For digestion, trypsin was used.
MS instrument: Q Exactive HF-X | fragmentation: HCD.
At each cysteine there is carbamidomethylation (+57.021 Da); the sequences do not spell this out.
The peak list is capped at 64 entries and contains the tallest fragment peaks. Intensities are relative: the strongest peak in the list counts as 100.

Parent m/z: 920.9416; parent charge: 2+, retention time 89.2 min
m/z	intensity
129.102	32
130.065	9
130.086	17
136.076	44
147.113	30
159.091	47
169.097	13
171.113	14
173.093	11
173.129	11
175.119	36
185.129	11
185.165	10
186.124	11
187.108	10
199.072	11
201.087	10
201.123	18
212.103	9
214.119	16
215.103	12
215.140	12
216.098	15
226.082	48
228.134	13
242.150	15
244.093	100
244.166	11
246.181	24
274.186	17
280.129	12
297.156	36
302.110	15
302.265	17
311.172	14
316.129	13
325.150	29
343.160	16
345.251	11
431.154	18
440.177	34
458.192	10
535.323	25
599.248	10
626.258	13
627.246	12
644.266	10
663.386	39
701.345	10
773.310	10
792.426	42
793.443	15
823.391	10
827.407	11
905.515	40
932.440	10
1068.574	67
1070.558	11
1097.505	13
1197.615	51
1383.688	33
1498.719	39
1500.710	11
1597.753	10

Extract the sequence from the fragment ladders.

The neutral mass of the precursor (m/z 920.9416, 2+) is 1839.869 Da.

Reading from the C-terminal end, the y series starts at water plus a proton (19.018):
y1 147.113: +128.095 = K
y2 246.181: +99.068 = V
y3 345.251: +99.070 = V
y4 535.323: +190.072 = W(+3.99)
y? 663.386: +128.063 = a gap that could be Q, or A + G
y? 792.426: +129.040 = E
y? 905.515: +113.089 = L/I
y? 1068.574: +163.059 = Y
y? 1197.615: +129.041 = E
y? 1383.688: +186.073 = W
y? 1498.719: +115.031 = D
Difference between MH+ and the last y ion: 342.16 = residues not identified by this step

b ions: N-terminus first, starting mass one proton (1.007):
b2 244.093: +243.086 = a gap that could be D + Q, or E + N, or G + W
b3 343.160: +99.067 = V
b4 458.192: +115.032 = D
b5 644.266: +186.074 = W
b6 773.310: +129.044 = E

That gives [gap 243.086]VDWEYLE[gap 128.063]W[Trp->Kynurenin]VVK; these steps do not settle the rest. Read L as L or I.

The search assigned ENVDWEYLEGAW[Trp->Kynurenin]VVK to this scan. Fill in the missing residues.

243.086 = EN (calculated 243.086)
128.063 = GA (calculated 128.059)
Calculated mass 1839.868 Da; observed 1839.869 Da.

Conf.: probable, 90%
Peak annotations: b2 = 244.093 | y9 = 1068.574 | y10 = 1197.615 | b2-H2O = 226.082 | W immonium = 159.091 | Y immonium = 136.076 | y7 = 792.426 | y8 = 905.515 | y6 = 663.386 | y12 = 1498.719 | b4-H2O = 440.177 | y11 = 1383.688 | y1-H2O = 129.102 | y1 = 147.113 | b3-H2O = 325.150 | y4 = 535.323 | y2 = 246.181 | int(DWE) = 431.154 | y1-NH3 = 130.086 | b3 = 343.160 | int(NV) = 214.119 | a2 = 216.098 | b5-H2O = 626.258 | int(WE) = 316.129 | b5-NH3 = 627.246 | int(VD) = 215.103 | int(NV-CO) = 186.124 | y3 = 345.251 | b4 = 458.192 | b5 = 644.266 | b6 = 773.310 | int(VD-CO) = 187.108